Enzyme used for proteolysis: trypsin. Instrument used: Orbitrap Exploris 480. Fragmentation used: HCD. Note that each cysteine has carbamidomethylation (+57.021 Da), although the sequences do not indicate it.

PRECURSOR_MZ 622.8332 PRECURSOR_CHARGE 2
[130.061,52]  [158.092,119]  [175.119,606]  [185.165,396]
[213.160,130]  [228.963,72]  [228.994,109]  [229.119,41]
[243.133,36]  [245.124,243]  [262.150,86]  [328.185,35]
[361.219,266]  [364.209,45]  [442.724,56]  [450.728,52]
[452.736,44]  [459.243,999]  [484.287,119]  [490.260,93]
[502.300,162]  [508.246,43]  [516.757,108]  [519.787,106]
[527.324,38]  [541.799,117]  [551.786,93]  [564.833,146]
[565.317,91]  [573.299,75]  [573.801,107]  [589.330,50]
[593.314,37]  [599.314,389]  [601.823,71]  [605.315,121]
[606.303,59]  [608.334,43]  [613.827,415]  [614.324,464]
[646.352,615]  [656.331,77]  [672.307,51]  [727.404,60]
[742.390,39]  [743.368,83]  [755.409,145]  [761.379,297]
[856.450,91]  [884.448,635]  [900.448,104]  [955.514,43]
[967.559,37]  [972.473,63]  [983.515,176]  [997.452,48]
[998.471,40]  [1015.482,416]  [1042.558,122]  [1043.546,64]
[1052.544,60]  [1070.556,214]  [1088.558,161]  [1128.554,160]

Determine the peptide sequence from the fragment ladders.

With a charge of 2+, the precursor at m/z 622.8332 amounts to 1243.652 Da as a neutral molecule.

y series, reading in from the C-terminus, initial value water plus a proton (19.018):
y1 175.119: +156.101 = R
y2 262.150: +87.031 = S
y3 361.219: +99.069 = V
y4 490.260: +129.041 = E
y5 589.330: +99.070 = V
y6 646.352: +57.022 = G
y7 761.379: +115.027 = D
MH+ - last y ion: 483.28 = a gap of unknown composition

Reading from the N-terminal end, the b series starts at a proton (1.007):
b2 213.160: +212.153 = tentatively L/I + V, order unknown
b3 328.185: +115.025 = D
b4 484.287: +156.102 = R
b5 599.314: +115.027 = D
b6 656.331: +57.017 = G
b7 755.409: +99.078 = V
b8 884.448: +129.039 = E
b9 983.515: +99.067 = V
b10 1070.556: +87.041 = S
Spacing between the final b ion and MH+ minus water: 156.09 = R

Reading, N- to C-terminus: (212.153 Da)DRDGVEVSR (unresolved stretches are given as masses).

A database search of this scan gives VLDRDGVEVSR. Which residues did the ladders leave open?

212.153: VL, 212.152 by calculation
Its calculated mass is 1243.652 Da, and the precursor gives 1243.652.

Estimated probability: 0.99
Peak labels:
- 459.243: y(8)²⁺
- 884.448: b(8)
- 646.352: y(6)
- 175.119: y(1)
- 614.324: parent-NH3²⁺
- 1015.482: y(9)-NH3
- 613.827: parent-H2O²⁺
- 185.165: a(2)
- 599.314: b(5)
- 761.379: y(7)
- 361.219: y(3)
- 245.124: y(2)-NH3
- 1070.556: b(10)
- 983.515: b(9)
- 1128.554: y(10)-NH3
- 755.409: b(7)
- 213.160: b(2)
- 1042.558: a(10)
- 484.287: b(4)
- 158.092: y(1)-NH3
- 516.757: y(9)²⁺
- 573.801: y(10)²⁺+i
- 900.448: y(8)-NH3
- 490.260: y(4)
- 856.450: a(8)
- 262.150: y(2)
- 743.368: y(7)-H2O
- 656.331: b(6)
- 573.299: y(10)²⁺
- 1052.544: b(10)-H2O
- 442.724: b(8)²⁺
- 450.728: y(8)-NH3²⁺
- 589.330: y(5)
- 508.246: y(9)-NH3²⁺
- 955.514: a(9)
- 229.119: int. LD
- 328.185: b(3)